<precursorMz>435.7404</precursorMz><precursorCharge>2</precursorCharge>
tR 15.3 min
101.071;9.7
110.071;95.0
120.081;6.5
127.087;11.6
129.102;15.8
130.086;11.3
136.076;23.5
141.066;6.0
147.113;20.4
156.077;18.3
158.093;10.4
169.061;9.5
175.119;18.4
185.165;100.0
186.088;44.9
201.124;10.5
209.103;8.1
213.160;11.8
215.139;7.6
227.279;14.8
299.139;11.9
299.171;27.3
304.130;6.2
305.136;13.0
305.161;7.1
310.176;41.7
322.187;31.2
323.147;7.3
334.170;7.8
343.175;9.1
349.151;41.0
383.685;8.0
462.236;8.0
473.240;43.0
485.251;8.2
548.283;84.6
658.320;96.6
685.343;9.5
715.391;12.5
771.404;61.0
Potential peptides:
1) VLGQYYK: 0.98
Mods: none | Calculated monoisotopic mass: 869.4647 Da | Bond coverage: 5 of 6 | Specificity: one end was not made by the enzyme | Residues whose order the peaks leave open: G3-Q4
Fragment annotation:
ion	m/z
imm Q	101.071
y1-H2O	129.102
y1-NH3	130.086
imm Y	136.076
y1	147.113
internal GQ-CO	158.093
a2	185.165
internal GQ	186.088
b2	213.160
internal LGQ	299.171
y2	310.176
internal GQY	349.151
internal LGQY	462.236
y3	473.240
y5	658.320
y6	771.404

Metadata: Enzyme used for proteolysis: trypsin. Ions fragmented via HCD.